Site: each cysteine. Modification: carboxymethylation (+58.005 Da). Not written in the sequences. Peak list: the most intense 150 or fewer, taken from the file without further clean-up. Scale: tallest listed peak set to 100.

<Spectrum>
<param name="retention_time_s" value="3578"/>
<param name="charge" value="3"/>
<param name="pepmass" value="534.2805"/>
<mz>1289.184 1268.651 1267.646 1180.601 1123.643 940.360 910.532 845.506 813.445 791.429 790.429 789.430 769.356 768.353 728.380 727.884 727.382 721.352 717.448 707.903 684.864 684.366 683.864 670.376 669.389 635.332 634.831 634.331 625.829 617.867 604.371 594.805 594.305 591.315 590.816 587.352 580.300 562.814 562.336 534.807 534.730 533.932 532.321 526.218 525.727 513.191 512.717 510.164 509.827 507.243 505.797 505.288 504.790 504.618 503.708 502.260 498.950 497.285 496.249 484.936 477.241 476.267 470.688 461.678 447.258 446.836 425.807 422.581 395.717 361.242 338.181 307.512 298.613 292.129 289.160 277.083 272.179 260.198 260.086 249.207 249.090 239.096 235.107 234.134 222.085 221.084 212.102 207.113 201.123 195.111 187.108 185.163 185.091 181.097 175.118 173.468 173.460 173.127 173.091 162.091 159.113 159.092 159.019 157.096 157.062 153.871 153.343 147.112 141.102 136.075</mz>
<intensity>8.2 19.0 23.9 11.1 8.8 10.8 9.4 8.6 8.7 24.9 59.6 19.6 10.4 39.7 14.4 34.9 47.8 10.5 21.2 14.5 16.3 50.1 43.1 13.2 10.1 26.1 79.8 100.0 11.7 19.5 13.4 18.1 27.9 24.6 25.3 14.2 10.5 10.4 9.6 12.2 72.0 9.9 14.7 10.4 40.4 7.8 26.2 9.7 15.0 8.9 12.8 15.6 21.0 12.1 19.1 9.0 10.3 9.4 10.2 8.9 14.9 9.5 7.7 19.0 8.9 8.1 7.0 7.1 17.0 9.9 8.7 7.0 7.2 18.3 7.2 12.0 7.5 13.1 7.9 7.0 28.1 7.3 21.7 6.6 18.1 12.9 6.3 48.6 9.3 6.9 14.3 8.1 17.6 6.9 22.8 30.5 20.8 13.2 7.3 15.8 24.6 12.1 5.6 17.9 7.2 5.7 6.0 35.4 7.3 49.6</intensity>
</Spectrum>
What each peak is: 634.33 y11++, 634.83 y11++ 13C, 684.37 y12++ 13C, 136.08 imm Y, 207.11 a2+, 727.38 y13++, 683.86 y12++, 147.11 y1+, 727.88 y13++ 13C, 635.33 y11++ 13C2, 590.82 y10++, 591.32 y10++ 13C, 1267.65 y11+, 235.11 b2+, 717.45 y6+, 504.79 y8++, 1268.65 y11+ 13C, 684.86 y12++ 13C2, 505.29 y8++ 13C, 728.38 y13++ 13C2, 604.37 y5+, 260.20 y2+, 1180.60 y10+, 361.24 y3+, 476.27 y4+, 845.51 y7+, 260.09 internal SGD
Top hit: FSVSGDYQLKDTLK [near certain, 99%]
Modifications: none
Chemical formula: C72H113N17O24
Calculated monoisotopic mass: 1599.8144 Da
Precursor error: +3.3 ppm
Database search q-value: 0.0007

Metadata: Sampled organism(s): Sus scrofa. Conditions of this sample: material: vocal fold; treatment: native (not decellularized). Digested with trypsin. Which instrument? Orbitrap Fusion.